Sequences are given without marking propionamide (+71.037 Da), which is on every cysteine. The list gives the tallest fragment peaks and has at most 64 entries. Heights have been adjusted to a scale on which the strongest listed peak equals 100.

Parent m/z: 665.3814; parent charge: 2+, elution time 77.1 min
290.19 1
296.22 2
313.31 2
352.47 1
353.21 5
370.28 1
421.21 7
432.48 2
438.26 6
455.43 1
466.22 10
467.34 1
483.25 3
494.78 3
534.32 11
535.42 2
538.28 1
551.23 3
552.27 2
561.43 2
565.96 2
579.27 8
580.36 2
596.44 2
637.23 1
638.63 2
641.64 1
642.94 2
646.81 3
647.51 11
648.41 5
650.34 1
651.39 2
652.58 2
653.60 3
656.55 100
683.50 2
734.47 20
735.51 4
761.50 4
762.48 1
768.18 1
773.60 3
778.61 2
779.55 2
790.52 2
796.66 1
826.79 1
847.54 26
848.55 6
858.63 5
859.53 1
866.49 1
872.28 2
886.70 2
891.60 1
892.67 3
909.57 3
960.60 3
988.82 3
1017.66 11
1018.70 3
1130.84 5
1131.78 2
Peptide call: QALGILSILMDR (prob. 99%)
PTMs: none; Calculated mass: 1328.7486 Da; Error: -0.3 ppm; Bond coverage: 8 of 11; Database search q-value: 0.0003; Measured neutral mass: 1328.748 Da
What each peak is:
b3-17: 296.22
b3: 313.31
b4-17: 353.21
y3: 421.21
b5-17: 466.22
b5-17 isotope: 467.34
b5: 483.25
y4: 534.32
y4 isotope: 535.42
y10^2: 565.96
b6: 596.44
y5: 647.51
y5 isotope: 648.41
precursor-18^2: 656.55
y6: 734.47
y6 isotope: 735.51
y7: 847.54
y7 isotope: 848.55
b9-17: 892.67
b9: 909.57
y8: 960.60
y9: 1017.66
y9 isotope: 1018.70
y10: 1130.84
y10 isotope: 1131.78

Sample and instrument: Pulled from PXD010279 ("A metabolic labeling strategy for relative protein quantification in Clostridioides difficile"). The sample was prepared from Clostridioides difficile 630. Sample details: strain: 630Δerm; material: cells; extract: cytosolic protein fraction; medium: brain heart infusion (BHI) complex medium; time: late exponential phase; internal standard: 15N-labelled cells grown on 15N-CDCM. For digestion, trypsin was used. Fragmentation: CID; instrument: LTQ Orbitrap Velos. Fragment m/z values are accurate only to about 0.5.